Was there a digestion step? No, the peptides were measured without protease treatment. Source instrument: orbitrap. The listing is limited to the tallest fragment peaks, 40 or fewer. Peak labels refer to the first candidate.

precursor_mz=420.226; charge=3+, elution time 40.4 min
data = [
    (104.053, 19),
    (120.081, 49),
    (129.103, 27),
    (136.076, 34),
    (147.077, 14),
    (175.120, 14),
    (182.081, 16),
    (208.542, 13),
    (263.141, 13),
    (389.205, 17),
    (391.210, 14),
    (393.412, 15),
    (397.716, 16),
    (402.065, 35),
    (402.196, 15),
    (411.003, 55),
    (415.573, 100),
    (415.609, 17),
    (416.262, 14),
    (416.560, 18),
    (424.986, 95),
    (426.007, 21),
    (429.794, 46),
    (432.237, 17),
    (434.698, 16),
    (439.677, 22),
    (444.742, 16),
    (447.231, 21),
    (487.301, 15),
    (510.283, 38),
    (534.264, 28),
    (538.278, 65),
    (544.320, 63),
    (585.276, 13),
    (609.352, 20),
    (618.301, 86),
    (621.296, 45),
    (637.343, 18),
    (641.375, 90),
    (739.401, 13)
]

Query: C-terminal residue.
Arginine (R).

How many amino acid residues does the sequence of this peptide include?
A total of 11 residues.

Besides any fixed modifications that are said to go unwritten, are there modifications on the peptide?
None to report.

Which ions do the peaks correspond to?
175.120 y1 +R, 416.262 y3 +LQ, 487.301 y4 +A, 544.320 y5 +G, 641.375 y6 +P, 432.237 b3 +RQF, 618.301 b5 +AD, 534.264 b10-NH3^2, 120.081 imm F

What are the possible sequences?
RQFADPGALQR
Posterior probability: 0.99
Competing matches: none
Likely co-fragmented peptide: SRFFVSSSQGR (3+), giving 391.210 b3, 447.231 y4, 538.278 b4, 621.296 y6, 637.343 b5